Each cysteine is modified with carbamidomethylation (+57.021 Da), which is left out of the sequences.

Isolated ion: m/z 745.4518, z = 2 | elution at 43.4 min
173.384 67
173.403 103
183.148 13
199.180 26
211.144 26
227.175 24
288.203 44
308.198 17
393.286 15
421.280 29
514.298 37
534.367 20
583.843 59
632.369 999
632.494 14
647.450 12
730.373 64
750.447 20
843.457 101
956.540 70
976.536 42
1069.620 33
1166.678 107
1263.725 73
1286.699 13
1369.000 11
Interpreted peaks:
y2: 288.203
y4: 514.298
y6: 730.373
y7: 843.457
y8: 956.540
y9: 1069.620
y10: 1166.678
y10++: 583.843
y11: 1263.725
y11++: 632.369
b2: 227.175
b4: 421.280
b5: 534.367
b6: 647.450
a2: 199.180
a4: 393.286
LP-CO internal: 183.148
LP internal: 211.144
LPP internal: 308.198
Peptide call: LLPPLIISEPELR
ID confidence: 0.99
Chemical formula: C70H120N16O19
Intensity explained: 87%
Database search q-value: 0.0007
Taxon: Ferrimicrobium acidiphilum
Stretches of unproven order: S8-E9, P10-E11, L12-R13

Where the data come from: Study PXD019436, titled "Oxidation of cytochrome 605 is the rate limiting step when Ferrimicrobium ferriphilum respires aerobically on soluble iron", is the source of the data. Sampled organism(s): Ferrimicrobium acidiphilum DSM 19497. The enzyme used for digestion was trypsin. Fragmentation: HCD; instrument: Orbitrap Fusion.